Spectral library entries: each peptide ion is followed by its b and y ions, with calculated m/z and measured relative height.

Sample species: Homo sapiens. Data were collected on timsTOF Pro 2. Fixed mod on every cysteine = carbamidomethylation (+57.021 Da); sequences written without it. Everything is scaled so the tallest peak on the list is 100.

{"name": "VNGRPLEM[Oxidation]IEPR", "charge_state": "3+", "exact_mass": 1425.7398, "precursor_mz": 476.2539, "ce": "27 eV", "ions": [[272.172, 35, "y2"], [401.214, 51, "y3"], [427.241, 22, "b4"], [457.232, 22, "b8++"], [500.760, 46, "y8++"], [514.298, 36, "y4"], [524.294, 21, "b5"], [578.295, 6, "b10++"], [607.322, 100, "y10++"], [637.378, 24, "b6"], [661.334, 39, "y5"], [664.343, 73, "y11++"], [766.421, 54, "b7"], [790.376, 64, "y6"], [913.456, 14, "b8"], [1000.513, 23, "y8"], [1026.540, 20, "b9"]]}

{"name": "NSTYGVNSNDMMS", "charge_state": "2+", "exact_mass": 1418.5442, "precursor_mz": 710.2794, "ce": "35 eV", "ions": [[523.215, 44, "b5"], [622.283, 35, "b6"], [823.358, 100, "b8"], [897.344, 58, "y8"], [954.366, 67, "y9"], [1052.428, 37, "b10"], [1117.429, 41, "y10"], [1183.468, 85, "b11"]]}

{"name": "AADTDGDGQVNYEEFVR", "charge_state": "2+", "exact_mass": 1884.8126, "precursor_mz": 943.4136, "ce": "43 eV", "ions": [[359.156, 58, "b4"], [421.256, 78, "y3"], [474.183, 99, "b5"], [550.298, 55, "y4"], [646.232, 53, "b7"], [679.341, 73, "y5"], [703.253, 10, "b8"], [831.312, 32, "b9"], [842.404, 59, "y6"], [930.380, 45, "b10"], [956.447, 42, "y7"], [1044.423, 27, "b11"], [1055.516, 100, "y8"], [1183.574, 32, "y9"], [1207.486, 42, "b12"], [1240.596, 52, "y10"], [1336.529, 13, "b13"], [1412.644, 24, "y12"], [1527.671, 12, "y13"]]}